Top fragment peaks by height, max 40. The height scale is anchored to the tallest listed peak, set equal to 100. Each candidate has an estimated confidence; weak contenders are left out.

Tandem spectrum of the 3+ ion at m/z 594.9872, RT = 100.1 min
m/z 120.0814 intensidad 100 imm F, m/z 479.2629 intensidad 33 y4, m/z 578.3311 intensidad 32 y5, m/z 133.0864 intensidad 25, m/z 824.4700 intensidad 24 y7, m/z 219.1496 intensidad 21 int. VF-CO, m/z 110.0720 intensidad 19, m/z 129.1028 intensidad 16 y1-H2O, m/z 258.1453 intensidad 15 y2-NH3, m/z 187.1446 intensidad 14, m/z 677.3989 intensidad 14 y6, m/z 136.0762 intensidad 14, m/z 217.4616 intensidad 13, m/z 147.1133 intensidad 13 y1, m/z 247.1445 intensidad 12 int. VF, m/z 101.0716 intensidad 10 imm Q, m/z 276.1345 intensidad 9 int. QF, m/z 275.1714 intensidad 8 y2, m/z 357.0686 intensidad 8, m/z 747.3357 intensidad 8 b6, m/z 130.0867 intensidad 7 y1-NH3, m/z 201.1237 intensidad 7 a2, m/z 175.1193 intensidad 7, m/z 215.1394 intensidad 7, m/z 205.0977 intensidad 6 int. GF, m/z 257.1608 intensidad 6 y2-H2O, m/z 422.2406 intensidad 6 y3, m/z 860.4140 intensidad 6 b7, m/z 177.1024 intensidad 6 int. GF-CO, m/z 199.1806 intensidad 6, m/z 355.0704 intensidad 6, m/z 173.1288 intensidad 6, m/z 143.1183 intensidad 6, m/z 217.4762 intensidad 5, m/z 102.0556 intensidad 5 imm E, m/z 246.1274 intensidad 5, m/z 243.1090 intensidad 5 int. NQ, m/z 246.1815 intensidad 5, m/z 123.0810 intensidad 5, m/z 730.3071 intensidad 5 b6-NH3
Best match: LDNQFELVFVVGFQK
Confidence in the match: 0.99
Elemental formula: C85H127N19O23; Calculated monoisotopic mass: 1781.9352 Da; Precursor error: +2.5 ppm; Bonds covered: 9 of 14; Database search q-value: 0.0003; From protein: Signal recognition particle receptor subunit alpha (SRPRA, P08240); Residues: 58-72; Species: Homo sapiens; Measured neutral mass: 1781.940 Da; Residues the ladder does not order: L1-E6

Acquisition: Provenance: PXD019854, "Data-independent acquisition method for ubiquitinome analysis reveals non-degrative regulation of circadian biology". The material is from Homo sapiens. The study develops a data-independent acquisition workflow for antibody-enriched diGly (ubiquitin remnant) peptides and applies it to TNF signaling and the circadian ubiquitinome in human cell lines. The protease used was trypsin. Tandem mass spectra were obtained on Q Exactive by means of HCD fragmentation.